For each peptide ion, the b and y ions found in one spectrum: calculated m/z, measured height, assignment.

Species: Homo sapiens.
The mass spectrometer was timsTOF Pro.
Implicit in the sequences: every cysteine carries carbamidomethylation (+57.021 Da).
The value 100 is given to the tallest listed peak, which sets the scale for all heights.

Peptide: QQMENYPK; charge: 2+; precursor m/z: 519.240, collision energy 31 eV
  244.166   16% "y(2)"
  257.124   33% "b(2)"
  388.165   13% "b(3)"
  407.229   28% "y(3)"
  521.272   14% "y(4)"
  631.250   14% "b(5)"
  650.314   100% "y(5)"
  781.355   43% "y(6)"
  794.314   13% "b(6)"
  891.367   11% "b(7)"
  909.413   21% "y(7)"

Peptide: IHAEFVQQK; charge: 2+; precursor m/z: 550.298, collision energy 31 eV
  251.150   63% "b(2)"
  275.171   36% "y(2)"
  322.187   25% "b(3)"
  451.230   39% "b(4)"
  502.298   39% "y(4)"
  598.298   39% "b(5)"
  649.367   85% "y(5)"
  697.367   40% "b(6)"
  778.409   40% "y(6)"
  825.425   28% "b(7)"
  849.446   100% "y(7)"
  986.505   36% "y(8)"

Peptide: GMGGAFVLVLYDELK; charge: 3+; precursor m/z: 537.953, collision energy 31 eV
  374.149   53% "b(5)"
  521.218   54% "b(6)"
  620.286   85% "b(7)"
  667.330   56% "y(5)"
  733.370   100% "b(8)"
  780.414   69% "y(6)"
  879.482   48% "y(7)"

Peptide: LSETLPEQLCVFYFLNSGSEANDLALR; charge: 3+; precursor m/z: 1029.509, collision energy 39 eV
  330.166   92% "b(3)"
  431.214   63% "b(4)"
  472.324   31% "y(4)"
  544.298   100% "b(5)"
  587.351   58% "y(5)"
  680.347   78% "y(13) 2+"
  772.431   48% "y(7)"
  901.474   59% "y(8)"
  988.506   59% "y(9)"
  1272.115   82% "y(22) 2+"
  1359.686   73% "y(13)"

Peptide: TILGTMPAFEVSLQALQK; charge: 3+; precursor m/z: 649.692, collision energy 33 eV
  275.171   58% "y(2)"
  294.179   76% "y(5) 2+"
  328.223   51% "b(3)"
  459.293   100% "y(4)"
  486.292   45% "b(5)"
  508.293   52% "y(9) 2+"
  587.351   62% "y(5)"
  617.333   35% "b(6)"
  617.346   70% "y(11) 2+"
  665.872   66% "y(12) 2+"
  700.435   45% "y(6)"
  785.423   20% "b(8)"
  787.467   75% "y(7)"
  886.536   33% "y(8)"
  932.491   20% "b(9)"
  1015.578   24% "y(9)"
  1061.534   46% "b(10)"

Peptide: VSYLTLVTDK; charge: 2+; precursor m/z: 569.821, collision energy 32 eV
  350.171   68% "b(3)"
  363.187   100% "y(3)"
  462.256   61% "y(4)"
  463.255   43% "b(4)"
  676.388   31% "y(6)"
  677.387   28% "b(6)"
  789.472   41% "y(7)"
  952.535   44% "y(8)"
  1039.567   51% "y(9)"